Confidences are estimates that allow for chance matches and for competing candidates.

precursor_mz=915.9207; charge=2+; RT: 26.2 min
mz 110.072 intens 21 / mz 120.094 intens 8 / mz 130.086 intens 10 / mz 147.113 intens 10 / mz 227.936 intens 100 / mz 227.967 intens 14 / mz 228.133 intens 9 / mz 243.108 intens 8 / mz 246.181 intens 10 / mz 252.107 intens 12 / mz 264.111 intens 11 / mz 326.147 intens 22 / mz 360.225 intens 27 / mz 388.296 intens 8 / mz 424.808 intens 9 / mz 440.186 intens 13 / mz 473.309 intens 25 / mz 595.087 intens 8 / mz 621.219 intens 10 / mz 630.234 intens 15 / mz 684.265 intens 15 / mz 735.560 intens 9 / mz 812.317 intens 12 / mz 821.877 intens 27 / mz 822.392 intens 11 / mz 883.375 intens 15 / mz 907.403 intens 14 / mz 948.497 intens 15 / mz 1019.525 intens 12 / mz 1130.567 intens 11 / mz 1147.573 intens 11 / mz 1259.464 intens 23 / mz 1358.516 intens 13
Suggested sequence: STHNEDQASC[+57.0215]EVLNVK
Probability correct: 0.99
Theoretical neutral mass: 1829.8214 Da | Precursor mass error: +3.0 ppm | Matched intensity: 63% | Bonds covered: 11 of 15 | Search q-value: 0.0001 | From protein: Protein phosphatase 1H isoform X1 (Ppm1h, A0AAX6RK57) | Residues: 128-143 | Species: Heterocephalus glaber | Precursor neutral mass: 1829.827 Da | Residues the ladder does not order: S1-T2, E5-D6, S9-E11
Matched peaks:
imm H 110.072
y1-NH3 130.086
y1 147.113
internal LN 228.133
y2 246.181
internal HN 252.107
b3 326.147
y3 360.225
b4 440.186
y4 473.309
b11-H2O++ 621.219
b11++ 630.234
b6 684.265
b7 812.317
y14++ 821.877
prec-NH3++ 907.403
y8 948.497
y9 1019.525
y10-NH3 1130.567
y10 1147.573
b11 1259.464
b12 1358.516

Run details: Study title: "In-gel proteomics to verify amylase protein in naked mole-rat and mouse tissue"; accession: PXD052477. Species in the dataset: Mus musculus and Heterocephalus glaber. Sample details: extract: in-gel tryptic digest. Protease used: trypsin. Spectra were recorded on Orbitrap Exploris 480 using HCD fragmentation.